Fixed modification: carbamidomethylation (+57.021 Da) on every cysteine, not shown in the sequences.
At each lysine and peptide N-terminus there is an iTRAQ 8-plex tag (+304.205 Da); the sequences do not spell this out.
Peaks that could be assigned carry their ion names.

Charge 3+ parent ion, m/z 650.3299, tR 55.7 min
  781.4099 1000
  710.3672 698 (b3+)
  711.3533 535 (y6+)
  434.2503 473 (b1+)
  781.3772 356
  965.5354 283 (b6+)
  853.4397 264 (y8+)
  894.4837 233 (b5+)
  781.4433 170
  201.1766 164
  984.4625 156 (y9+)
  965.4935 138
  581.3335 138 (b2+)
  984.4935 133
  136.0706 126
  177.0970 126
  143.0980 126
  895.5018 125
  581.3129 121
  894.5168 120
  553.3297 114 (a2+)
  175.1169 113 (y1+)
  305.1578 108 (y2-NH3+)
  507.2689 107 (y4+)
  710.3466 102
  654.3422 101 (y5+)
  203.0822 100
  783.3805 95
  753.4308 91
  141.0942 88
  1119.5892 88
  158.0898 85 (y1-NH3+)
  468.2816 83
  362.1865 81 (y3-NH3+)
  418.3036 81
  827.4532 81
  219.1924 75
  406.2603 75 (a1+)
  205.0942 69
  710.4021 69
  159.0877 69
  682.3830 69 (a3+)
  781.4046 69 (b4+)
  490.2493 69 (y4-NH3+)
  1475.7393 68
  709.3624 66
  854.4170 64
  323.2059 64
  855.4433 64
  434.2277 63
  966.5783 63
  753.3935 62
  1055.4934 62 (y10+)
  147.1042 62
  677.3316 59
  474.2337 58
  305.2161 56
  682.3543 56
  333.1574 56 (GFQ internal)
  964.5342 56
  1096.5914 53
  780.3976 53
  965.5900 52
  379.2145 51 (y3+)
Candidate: EFEALAMAAGFQGFR
Estimated confidence: 0.99
Mods: only the fixed ones | Calculated monoisotopic mass: 1947.9820 Da | Bonds covered: 12 of 14 | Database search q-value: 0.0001 | Residues the ladder does not order: G13-F14

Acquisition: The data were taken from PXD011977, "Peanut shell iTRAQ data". Origin (species): Arachis hypogaea. Enzyme: trypsin. Instrument: TripleTOF 5600.